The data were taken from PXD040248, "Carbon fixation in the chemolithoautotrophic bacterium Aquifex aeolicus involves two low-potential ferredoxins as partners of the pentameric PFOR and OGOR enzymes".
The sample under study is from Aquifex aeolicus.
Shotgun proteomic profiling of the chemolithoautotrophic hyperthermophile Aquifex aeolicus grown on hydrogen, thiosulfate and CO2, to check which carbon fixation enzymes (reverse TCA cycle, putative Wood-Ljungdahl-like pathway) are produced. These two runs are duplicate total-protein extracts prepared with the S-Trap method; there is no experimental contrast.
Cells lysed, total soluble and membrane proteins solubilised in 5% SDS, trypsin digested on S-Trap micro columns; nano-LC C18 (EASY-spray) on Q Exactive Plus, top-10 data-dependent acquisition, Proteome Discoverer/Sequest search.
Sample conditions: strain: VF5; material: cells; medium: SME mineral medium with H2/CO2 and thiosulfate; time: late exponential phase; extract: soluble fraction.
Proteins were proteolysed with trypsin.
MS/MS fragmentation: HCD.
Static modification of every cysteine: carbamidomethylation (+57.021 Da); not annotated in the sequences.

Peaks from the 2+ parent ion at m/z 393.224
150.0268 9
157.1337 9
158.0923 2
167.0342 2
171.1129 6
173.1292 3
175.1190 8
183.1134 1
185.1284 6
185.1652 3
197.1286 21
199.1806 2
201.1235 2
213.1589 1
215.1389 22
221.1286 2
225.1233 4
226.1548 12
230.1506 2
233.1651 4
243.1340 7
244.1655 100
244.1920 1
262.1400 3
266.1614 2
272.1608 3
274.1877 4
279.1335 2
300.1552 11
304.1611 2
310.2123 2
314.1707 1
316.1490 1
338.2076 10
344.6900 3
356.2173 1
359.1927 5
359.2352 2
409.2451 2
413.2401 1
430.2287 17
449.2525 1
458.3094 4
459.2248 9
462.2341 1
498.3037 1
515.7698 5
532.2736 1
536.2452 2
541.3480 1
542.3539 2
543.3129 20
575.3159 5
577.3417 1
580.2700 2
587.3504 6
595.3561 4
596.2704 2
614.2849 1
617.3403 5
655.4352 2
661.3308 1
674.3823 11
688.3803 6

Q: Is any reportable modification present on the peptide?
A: No, none.

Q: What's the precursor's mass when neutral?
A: First m/z − 1.00728, then × 2: 784.433 Da.

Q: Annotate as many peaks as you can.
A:
244.1655 y2 +PK
359.1927 y3 +D
430.2287 y4 +A
543.3129 y5 +L
272.1608 y5^2
243.1340 b2 +EL
356.2173 b3 +L
226.1548 y2-18
225.1233 b2-18
338.2076 b3-18
409.2451 b4-18
215.1389 a2
157.1337 LA-28 internal
185.1284 LA internal
300.1552 LAD internal
413.2401 LLAD internal

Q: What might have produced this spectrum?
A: ELLADPK
Certainty: very likely, 95%

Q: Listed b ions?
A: b2 and b3.

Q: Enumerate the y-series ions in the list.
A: y2, y3, y4 and y5.

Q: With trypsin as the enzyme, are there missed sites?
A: Missed sites: 0.